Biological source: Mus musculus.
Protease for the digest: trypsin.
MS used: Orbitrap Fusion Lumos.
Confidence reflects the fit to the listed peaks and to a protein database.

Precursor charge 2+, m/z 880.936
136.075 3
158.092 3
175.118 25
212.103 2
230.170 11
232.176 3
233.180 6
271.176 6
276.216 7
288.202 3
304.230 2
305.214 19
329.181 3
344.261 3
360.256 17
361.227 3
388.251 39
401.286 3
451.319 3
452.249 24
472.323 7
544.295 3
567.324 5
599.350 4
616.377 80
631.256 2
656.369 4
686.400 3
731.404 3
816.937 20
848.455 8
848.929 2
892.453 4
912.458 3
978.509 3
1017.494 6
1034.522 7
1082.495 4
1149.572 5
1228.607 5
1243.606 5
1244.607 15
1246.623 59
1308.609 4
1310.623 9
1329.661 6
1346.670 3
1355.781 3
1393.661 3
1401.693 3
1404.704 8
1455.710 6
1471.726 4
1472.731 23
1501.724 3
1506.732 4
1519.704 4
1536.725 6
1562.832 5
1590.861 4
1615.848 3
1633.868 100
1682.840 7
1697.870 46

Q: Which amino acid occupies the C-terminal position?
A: Arginine (R).

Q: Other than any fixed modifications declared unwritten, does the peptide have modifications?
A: Yes. Modification(s): a TMTpro tag on the N-terminus, oxidation on M1 and oxidation on M5.

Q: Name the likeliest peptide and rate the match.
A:
1. (tmtpro)-M(ox)PNGM(ox)YDGSALIR | near certain

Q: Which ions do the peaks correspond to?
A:
616.377 → y(6)
175.118 → y(1)
452.249 → b(1)
305.214 → whole tag
472.323 → y(4)
1034.522 → y(10)-CH4SO
271.176 → y(2)-NH3
599.350 → y(6)-NH3
656.369 → b(4)-CH4SO
731.404 → y(7)
136.075 → Y immonium
401.286 → y(3)
329.181 → int. GSAL
288.202 → y(2)
158.092 → y(1)-NH3
848.929 → precursor-CH4SO++

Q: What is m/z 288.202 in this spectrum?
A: m/z 288.202 = y(2); the last 2 residues (IR), charge 1+.

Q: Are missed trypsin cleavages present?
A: None present.